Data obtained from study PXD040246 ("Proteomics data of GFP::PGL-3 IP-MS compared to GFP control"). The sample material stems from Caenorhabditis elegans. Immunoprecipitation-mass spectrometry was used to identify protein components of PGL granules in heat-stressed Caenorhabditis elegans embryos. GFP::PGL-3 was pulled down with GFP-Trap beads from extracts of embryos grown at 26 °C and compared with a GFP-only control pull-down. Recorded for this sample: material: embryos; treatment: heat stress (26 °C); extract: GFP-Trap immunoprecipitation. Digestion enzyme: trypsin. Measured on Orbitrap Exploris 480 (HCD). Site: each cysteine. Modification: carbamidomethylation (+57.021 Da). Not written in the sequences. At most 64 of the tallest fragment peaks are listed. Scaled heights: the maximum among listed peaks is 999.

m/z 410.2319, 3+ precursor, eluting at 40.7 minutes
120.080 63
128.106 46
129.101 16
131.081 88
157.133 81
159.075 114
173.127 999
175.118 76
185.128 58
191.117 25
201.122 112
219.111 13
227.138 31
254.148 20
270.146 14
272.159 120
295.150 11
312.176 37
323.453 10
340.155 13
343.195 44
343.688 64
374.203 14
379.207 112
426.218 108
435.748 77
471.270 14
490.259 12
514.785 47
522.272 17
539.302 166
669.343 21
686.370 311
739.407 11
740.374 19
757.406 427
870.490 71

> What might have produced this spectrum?
SISAIAFINHR (very strong, 99%)

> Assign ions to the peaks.
- Imm-F, 120.080
- SA-CO internal, 131.081
- AI-CO internal, 157.133
- SA internal, 159.075
- a2+, 173.127
- y1+, 175.118
- AI internal, 185.128
- AF-CO internal, 191.117
- b2+, 201.122
- AF internal, 219.111
- ISA-H2O internal, 254.148
- b3-H2O+, 270.146
- ISA internal, 272.159
- y2-NH3+, 295.150
- y2+, 312.176
- SAIA internal, 343.195
- y5++, 343.688
- y6++, 379.207
- y3+, 426.218
- y7++, 435.748
- y8++, 471.270
- y9++, 514.785
- y4-NH3+, 522.272
- y4+, 539.302
- y5-NH3+, 669.343
- y5+, 686.370
- y6-NH3+, 740.374
- y6+, 757.406
- y7+, 870.490

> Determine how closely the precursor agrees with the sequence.
Against the calculated m/z of 410.2314, the error is +1.2 ppm.

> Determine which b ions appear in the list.
b2.